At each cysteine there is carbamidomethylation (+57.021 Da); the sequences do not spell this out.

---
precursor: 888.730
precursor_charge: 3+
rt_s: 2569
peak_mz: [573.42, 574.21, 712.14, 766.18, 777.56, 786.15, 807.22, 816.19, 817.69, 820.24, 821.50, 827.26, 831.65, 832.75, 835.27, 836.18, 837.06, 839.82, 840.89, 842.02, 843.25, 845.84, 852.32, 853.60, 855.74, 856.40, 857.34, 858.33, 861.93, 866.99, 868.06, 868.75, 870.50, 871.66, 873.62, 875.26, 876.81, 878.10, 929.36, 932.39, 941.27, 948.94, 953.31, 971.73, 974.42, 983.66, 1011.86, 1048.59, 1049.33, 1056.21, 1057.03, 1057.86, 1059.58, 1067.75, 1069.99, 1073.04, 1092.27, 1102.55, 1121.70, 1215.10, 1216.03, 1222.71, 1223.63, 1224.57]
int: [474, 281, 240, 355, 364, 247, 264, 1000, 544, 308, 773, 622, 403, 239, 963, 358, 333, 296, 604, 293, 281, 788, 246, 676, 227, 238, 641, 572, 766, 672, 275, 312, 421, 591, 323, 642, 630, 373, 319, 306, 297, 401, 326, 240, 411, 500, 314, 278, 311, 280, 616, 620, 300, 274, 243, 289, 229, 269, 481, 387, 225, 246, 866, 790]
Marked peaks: y17²⁺ 983.66, y18²⁺ 1057.03, y20³⁺ 786.15, b7 929.36, b20²⁺ 1223.63, b13²⁺ or b21³⁺ 839.82
Candidate peptides:
1. CFDKFCANTCVDCRKPISADAK at M+1 (confidence 45%)
2. other (confidence 55%)
Precursor neutral mass: 2663.168 Da (M+1 peak)

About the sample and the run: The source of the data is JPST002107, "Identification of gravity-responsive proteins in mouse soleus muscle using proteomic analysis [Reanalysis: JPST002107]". Organism(s): Mus musculus. The proteins had been digested by trypsin. The fragmentation method was CID, and the measurements were made on LTQ Orbitrap Elite. Fragment m/z values are accurate only to about 0.5.